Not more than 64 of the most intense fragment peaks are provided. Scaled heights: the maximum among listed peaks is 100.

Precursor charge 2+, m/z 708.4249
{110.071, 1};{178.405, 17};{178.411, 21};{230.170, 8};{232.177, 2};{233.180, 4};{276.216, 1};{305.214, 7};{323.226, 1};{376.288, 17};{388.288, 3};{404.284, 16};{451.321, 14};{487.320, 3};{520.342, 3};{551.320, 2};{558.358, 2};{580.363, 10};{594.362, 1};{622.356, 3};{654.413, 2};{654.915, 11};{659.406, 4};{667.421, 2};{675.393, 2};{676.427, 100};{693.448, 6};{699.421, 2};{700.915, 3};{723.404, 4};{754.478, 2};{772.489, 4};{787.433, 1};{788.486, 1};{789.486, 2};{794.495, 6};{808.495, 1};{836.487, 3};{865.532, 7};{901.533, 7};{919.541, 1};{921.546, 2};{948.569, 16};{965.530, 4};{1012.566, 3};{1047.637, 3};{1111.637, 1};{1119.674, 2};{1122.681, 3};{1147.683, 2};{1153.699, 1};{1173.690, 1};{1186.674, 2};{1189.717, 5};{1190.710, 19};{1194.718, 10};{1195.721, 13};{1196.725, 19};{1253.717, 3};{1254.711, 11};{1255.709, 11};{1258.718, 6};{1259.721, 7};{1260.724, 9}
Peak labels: 451.32 y1 +K(tmtpro); 580.36 y2 +E; 693.45 y3 +I; 794.50 y4 +T; 865.53 y5 +A; 1012.57 y6 +M(ox); 404.28 b1 +(tmtpro)-V; 551.32 b2 +M(ox); 622.36 b3 +A; 723.40 b4 +T; 836.49 b5 +I; 965.53 b6 +E; 676.43 y3-NH3; 948.57 y6-CH4SO; 487.32 b2-CH4SO; 558.36 b3-CH4SO; 659.41 b4-CH4SO; 772.49 b5-CH4SO; 901.53 b6-CH4SO; 376.29 a1; 594.36 a3; 808.50 a5; 699.42 prec-H2O++; 305.21 cleaved tag
Match: (tmtpro)-VM(ox)ATIEK(tmtpro) (near certain)
PTMs: a TMTpro tag on the N-terminus, oxidation on M2 and a TMTpro tag on K7
Molecular formula: C50[13C]14H112N10[15N]4O18S
Explained intensity: 52%
Protein match: B-cell CLL/lymphoma 7 protein family member C (BCL7C, Q8WUZ0)
Measured neutral mass: 1414.835 Da

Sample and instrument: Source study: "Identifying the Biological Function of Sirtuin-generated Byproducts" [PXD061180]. Source species: Homo sapiens. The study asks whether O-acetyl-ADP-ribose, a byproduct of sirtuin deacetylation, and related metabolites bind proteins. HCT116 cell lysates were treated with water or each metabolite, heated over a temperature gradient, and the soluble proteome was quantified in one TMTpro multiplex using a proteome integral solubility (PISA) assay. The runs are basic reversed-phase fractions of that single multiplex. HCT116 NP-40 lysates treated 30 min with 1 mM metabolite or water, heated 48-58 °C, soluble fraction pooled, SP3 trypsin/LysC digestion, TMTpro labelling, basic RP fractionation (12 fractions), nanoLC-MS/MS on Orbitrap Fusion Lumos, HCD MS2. Sample conditions: strain: HCT116; material: cell lysate; extract: soluble fraction after 48-58 °C heat gradient; multiplexed treatments: water control, O-acetyl-ADP-ribose, ADP-ribose, nicotinamide, NAD, AMP (1 mM each). Protein digestion was performed with trypsin. Measured on Orbitrap Fusion Lumos (HCD).